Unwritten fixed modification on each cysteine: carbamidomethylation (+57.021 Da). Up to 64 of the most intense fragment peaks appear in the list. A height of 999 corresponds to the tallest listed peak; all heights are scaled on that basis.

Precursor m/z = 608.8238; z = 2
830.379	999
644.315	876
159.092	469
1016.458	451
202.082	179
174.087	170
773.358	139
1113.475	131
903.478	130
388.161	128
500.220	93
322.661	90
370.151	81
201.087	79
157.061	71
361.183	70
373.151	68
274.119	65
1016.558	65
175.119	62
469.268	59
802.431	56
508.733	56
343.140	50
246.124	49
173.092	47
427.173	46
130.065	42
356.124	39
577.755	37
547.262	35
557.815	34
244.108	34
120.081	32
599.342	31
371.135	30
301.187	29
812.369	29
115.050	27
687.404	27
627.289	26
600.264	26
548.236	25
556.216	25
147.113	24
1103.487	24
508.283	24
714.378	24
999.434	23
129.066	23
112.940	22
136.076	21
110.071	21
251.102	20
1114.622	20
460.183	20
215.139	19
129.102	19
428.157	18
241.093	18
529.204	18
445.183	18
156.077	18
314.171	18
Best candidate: AEITDAEGLGLK, 90%
Mods: none
Precursor error: -1.3 ppm
Explained intensity: 9%
Bonds covered: 5 of 11
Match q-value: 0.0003
Organism: Homo sapiens
Residues whose order the peaks leave open: A1-E2, A6-L11
Explained peaks:
ion	m/z
y1	147.11
y7	687.40
y8	802.43
y9	903.48
y10	1016.56
b2	201.09
b3	314.17
y1-18	129.10
y6-17	599.34
a2	173.09
Apparently also in the isolation window: NSWGEPWGER [z=2] - y1 175.12, b2 202.08, y3 361.18, b3 388.16, b4 445.18, y4 547.26, y5 644.32, y6 773.36, y7 830.38, y8 1016.46, y9 1103.49

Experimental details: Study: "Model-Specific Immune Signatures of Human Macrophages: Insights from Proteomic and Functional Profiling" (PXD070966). Source species: Homo sapiens. Cells lysed in RIPA buffer with protease and phosphatase inhibitors; 25 µg protein digested with the iST kit (trypsin, 2 h) on a PreON robot; label-free LC-MS/MS on an Orbitrap Exploris 480. Recorded for this sample: material: PBMC-derived macrophages; treatment: untreated; time: 48 h; medium: RPMI-1640 with 5% human serum and M-CSF. The proteins had been digested by trypsin. The instrument was Orbitrap Exploris 480, and the fragmentation method was HCD.